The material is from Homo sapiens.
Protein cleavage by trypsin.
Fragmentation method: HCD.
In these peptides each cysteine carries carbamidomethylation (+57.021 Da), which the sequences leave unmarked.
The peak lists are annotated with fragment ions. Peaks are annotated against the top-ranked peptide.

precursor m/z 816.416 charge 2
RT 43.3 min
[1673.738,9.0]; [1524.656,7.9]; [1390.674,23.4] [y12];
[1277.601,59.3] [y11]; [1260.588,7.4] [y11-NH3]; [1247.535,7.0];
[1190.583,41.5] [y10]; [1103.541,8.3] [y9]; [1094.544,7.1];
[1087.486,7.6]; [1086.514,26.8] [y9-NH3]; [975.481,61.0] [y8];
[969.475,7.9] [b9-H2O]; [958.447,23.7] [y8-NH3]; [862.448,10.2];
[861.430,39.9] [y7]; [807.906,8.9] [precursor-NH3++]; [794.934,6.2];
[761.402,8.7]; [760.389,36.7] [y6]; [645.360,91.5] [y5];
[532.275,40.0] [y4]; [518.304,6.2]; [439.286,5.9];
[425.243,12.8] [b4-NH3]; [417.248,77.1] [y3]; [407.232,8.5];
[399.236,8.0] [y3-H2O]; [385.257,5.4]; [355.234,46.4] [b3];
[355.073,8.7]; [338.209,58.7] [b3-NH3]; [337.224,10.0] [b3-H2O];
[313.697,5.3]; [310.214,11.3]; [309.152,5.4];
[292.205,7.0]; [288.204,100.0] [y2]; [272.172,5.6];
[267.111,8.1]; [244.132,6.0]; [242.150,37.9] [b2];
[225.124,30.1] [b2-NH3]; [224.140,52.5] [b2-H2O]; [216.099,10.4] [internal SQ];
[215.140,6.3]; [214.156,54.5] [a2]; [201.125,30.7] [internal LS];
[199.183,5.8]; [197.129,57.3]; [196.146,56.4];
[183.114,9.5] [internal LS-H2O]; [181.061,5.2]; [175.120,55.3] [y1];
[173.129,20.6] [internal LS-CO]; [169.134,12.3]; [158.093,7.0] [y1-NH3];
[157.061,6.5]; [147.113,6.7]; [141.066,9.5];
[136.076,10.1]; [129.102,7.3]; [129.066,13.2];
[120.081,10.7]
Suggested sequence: QLLSSQNTDLDELR (0.99)
Chemical formula: C67H114N20O27
Matched intensity: 76%
Cleavages seen: 12 of 13
Measured neutral mass: 1630.817 Da
Order not fixed by the main ion series: Q1-L2